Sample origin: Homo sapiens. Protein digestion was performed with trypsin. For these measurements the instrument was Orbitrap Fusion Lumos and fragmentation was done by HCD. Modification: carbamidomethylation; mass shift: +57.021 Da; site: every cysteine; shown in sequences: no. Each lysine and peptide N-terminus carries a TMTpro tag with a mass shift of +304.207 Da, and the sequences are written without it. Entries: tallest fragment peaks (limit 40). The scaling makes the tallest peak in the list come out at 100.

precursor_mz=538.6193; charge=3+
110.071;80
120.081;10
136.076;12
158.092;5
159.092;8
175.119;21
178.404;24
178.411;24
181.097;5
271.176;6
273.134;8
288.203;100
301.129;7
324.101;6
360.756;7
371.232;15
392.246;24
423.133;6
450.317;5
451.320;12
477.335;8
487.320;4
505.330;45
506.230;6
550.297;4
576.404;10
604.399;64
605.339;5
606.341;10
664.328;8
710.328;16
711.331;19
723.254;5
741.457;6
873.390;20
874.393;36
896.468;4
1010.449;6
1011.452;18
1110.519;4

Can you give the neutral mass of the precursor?
1612.836 Da, found by subtracting 1.00728 from the m/z and multiplying the difference by 3.

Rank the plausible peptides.
SLVHYCFDLR - 99%

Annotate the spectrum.
175.119 = y1, 288.203 = y2, 550.297 = y4, 710.328 = y5, 873.390 = y6, 1010.449 = y7, 392.246 = b1, 505.330 = b2, 604.399 = b3, 741.457 = b4, 371.232 = b4^2, 158.092 = y1-NH3, 271.176 = y2-NH3, 487.320 = b2-H2O, 477.335 = a2, 576.404 = a3, 273.134 = int HY-CO, 301.129 = int HY, 324.101 = int YC, 423.133 = int CFD, 110.071 = immonium H, 120.081 = immonium F, 136.076 = immonium Y

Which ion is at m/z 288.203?
m/z 288.203 is y2: the last 2 residues (LR), charge 1+.

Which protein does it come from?
Replication factor C subunit 1 (RFC1, P35251), residues 762 to 771.

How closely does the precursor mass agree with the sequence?
Compared with the calculated m/z (538.6192), the error amounts to +0.3 ppm.

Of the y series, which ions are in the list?
y1, y2, y4, y5, y6 and y7.